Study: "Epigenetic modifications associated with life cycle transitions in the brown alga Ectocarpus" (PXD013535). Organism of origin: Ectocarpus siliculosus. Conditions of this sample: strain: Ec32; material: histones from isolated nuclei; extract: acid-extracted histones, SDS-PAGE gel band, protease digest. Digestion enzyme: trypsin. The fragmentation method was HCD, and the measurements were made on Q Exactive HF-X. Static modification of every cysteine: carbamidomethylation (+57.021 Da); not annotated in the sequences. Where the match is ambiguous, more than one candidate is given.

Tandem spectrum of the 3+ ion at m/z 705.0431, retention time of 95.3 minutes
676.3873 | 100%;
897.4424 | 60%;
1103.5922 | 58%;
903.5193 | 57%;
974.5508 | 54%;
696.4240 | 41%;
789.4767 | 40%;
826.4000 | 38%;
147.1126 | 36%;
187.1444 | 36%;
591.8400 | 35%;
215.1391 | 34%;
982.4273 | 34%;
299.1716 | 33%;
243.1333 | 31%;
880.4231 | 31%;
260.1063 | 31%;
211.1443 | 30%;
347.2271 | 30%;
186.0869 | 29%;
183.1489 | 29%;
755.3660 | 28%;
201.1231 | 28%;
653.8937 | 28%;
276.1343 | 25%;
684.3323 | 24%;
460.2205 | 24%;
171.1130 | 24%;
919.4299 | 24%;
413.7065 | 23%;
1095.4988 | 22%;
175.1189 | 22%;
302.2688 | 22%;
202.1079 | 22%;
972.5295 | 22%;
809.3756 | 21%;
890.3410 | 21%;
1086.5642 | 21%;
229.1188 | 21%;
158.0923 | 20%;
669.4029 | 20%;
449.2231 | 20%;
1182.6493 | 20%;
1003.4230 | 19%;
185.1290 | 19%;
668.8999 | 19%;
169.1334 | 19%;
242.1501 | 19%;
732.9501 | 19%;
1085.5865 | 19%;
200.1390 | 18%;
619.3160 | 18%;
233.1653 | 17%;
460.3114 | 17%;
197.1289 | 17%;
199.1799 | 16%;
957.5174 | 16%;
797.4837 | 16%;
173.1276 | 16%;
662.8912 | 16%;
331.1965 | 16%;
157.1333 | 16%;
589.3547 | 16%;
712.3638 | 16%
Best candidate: NALQQEAAALEANISELSIK - almost certain
Formula: C90H153N25O33; Calculated monoisotopic mass: 2112.1063 Da; Error: +0.6 ppm; Explained intensity: 53%; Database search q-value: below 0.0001; From protein: MACPF domain-containing protein (Esi_0260_0036, D7FTW7); Organism: Ectocarpus siliculosus; Precursor neutral mass: 2112.107 Da; Residues whose order the peaks leave open: N1-A2, Q4-E6, S18-I19
Labelled peaks:
676.3873 | 100% "y6";
897.4424 | 60% "b9";
1103.5922 | 58% "y10";
903.5193 | 57% "y8";
974.5508 | 54% "y9";
696.4240 | 41% "unassigned";
789.4767 | 40% "y7";
826.4000 | 38% "b8";
147.1126 | 36% "y1";
187.1444 | 36% "unassigned";
591.8400 | 35% "unassigned";
215.1391 | 34% "LE-CO internal";
982.4273 | 34% "unassigned";
299.1716 | 33% "b3";
243.1333 | 31% "LE internal";
880.4231 | 31% "b9-NH3";
260.1063 | 31% "unassigned";
211.1443 | 30% "unassigned";
347.2271 | 30% "y3";
186.0869 | 29% "b2";
183.1489 | 29% "unassigned";
755.3660 | 28% "b7";
201.1231 | 28% "IS internal";
653.8937 | 28% "unassigned";
276.1343 | 25% "unassigned";
684.3323 | 24% "b6";
460.2205 | 24% "unassigned";
171.1130 | 24% "unassigned";
919.4299 | 24% "unassigned";
413.7065 | 23% "unassigned";
1095.4988 | 22% "unassigned";
175.1189 | 22% "unassigned";
302.2688 | 22% "unassigned";
202.1079 | 22% "unassigned";
972.5295 | 22% "unassigned";
809.3756 | 21% "b8-NH3";
890.3410 | 21% "unassigned";
1086.5642 | 21% "y10-NH3";
229.1188 | 21% "unassigned";
158.0923 | 20% "a2";
669.4029 | 20% "unassigned";
449.2231 | 20% "unassigned";
1182.6493 | 20% "unassigned";
1003.4230 | 19% "unassigned";
185.1290 | 19% "AL internal";
668.8999 | 19% "unassigned";
169.1334 | 19% "unassigned";
242.1501 | 19% "LQ internal";
732.9501 | 19% "unassigned";
1085.5865 | 19% "y10-H2O";
200.1390 | 18% "unassigned";
619.3160 | 18% "unassigned";
233.1653 | 17% "unassigned";
460.3114 | 17% "y4";
197.1289 | 17% "unassigned";
199.1799 | 16% "unassigned";
957.5174 | 16% "y9-NH3";
797.4837 | 16% "unassigned";
173.1276 | 16% "IS-CO internal";
662.8912 | 16% "unassigned";
331.1965 | 16% "unassigned";
157.1333 | 16% "AL-CO internal";
589.3547 | 16% "y5";
712.3638 | 16% "unassigned"